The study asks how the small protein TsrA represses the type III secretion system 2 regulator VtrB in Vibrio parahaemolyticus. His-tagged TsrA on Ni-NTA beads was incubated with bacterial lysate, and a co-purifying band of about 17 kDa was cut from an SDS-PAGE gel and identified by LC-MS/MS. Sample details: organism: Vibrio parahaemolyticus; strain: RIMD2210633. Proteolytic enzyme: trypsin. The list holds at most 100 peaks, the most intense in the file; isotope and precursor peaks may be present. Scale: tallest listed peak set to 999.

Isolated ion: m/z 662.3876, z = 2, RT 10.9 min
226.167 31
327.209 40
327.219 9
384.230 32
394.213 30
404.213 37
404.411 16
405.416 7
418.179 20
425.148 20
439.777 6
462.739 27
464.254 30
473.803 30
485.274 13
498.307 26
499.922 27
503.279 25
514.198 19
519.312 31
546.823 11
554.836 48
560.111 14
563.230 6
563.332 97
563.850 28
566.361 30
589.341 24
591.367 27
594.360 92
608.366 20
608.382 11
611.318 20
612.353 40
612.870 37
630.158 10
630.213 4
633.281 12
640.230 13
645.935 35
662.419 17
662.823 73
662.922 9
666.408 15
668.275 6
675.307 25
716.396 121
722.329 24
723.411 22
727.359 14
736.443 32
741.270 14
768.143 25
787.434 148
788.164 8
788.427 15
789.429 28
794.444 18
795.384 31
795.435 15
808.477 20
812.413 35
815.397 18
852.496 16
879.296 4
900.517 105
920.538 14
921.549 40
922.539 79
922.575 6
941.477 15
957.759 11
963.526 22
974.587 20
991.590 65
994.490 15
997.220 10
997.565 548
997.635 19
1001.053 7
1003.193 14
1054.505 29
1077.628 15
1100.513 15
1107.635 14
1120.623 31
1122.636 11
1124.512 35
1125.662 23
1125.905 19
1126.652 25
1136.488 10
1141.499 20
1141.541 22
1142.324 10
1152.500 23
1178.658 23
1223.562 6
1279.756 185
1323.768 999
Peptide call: TPKPIAQALAEGK, 0.99
Modifications: none
Molecular formula: C59H102N16O18
Theoretical neutral mass: 1322.7558 Da
Precursor mass error: +3.7 ppm
Explained intensity: 56%
Bonds covered: 10 of 12
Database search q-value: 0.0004
Neutral mass: 1322.761 Da
Order not fixed by the main ion series: T1-P2, A8-L9
Peak annotations: y_4 404.21, y_7 716.40, y_8 787.43, y_8^2 394.21, y_9 900.52, y_10 997.57, y_11 1125.66, y_11^2 563.33, b_3 327.21, b_6 608.38, b_7 736.44, b_10 991.59, b_11 1120.62, b_12^2 589.34, y_11-18 1107.64, b_10-17 974.59, parent 1323.77, internal-PIAQAL 594.36